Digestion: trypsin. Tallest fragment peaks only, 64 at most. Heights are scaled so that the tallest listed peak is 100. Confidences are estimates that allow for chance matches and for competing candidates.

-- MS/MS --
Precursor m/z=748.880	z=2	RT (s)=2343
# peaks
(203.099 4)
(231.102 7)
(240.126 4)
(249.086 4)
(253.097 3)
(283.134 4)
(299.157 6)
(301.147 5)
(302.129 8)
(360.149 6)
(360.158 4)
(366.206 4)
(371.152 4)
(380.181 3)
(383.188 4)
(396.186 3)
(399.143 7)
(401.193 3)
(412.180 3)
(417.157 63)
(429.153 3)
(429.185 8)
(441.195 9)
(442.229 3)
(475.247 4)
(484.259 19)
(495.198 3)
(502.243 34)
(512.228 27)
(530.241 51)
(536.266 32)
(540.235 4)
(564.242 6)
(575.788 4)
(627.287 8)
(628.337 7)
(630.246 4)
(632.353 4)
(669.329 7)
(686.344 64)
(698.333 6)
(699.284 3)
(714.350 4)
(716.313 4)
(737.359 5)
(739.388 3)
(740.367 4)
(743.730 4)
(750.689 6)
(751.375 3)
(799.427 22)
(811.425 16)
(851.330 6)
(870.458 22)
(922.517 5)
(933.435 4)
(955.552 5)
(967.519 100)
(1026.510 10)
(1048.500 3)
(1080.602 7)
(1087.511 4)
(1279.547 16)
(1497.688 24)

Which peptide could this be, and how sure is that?
1. TEADIPAIPNAADAK (high, 99%)

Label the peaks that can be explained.
y10+ (967.519), y7+ (686.344), b4+ (417.157), b5+ (530.241), b5-H2O+ (512.228), y9+ (870.458), y8+ (799.427), y10++ (484.259), b8+ (811.425), b6+ (627.287), b3+ (302.129), b2+ (231.102), y11+ (1080.602), b4-H2O+ (399.143), y7-NH3+ (669.329), b7+ (698.333), internal PNAADA (540.235), a2+ (203.099), precursor-NH3++ (740.367), y5+ (475.247)

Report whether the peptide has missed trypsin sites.
Zero.

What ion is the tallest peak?
m/z 967.519 is due to y10+, that is, the last 10 residues (PAIPNAADAK), charge 1+.

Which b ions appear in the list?
b2, b3, b4, b5, b6, b7 and b8.

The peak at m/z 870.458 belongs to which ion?
The peak at m/z 870.458 comes from y9+, that is, the last 9 residues (AIPNAADAK), charge 1+.